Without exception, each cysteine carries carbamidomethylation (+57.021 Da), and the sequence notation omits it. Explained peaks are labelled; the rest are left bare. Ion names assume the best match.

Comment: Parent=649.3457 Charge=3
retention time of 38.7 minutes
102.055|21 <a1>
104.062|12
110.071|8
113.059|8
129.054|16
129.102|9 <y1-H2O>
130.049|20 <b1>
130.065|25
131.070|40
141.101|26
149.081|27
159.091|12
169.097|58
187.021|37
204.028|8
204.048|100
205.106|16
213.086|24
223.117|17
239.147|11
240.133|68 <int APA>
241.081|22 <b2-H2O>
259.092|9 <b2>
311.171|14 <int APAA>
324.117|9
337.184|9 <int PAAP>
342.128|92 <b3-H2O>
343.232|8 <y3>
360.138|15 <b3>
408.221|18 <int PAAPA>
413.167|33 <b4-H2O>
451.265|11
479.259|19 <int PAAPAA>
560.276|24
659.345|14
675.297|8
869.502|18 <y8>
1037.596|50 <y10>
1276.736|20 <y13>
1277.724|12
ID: [Acetyl]-SETAPAAPAAPAPAEKTPVK
Estimated confidence: 90%
Next best: none
Modified residues: acetylation on the N-terminus
Monoisotopic mass: 1945.0157 Da
Precursor error: -0.2 ppm
Share of listed intensity explained: 46%
Backbone bonds with an ion: 7 of 19
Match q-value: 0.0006
Taxon: Homo sapiens
Observed mass: 1945.015 Da

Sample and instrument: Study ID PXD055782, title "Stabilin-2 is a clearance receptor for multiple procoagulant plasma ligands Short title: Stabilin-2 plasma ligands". Material from Homo sapiens was analysed. The sample: material: cultured cells incubated with human plasma; treatment: human plasma and biotin (TurboID proximity labeling); extract: streptavidin pull-down of biotinylated proteins. Digestion: trypsin. Instrument and fragmentation method: Q Exactive, HCD.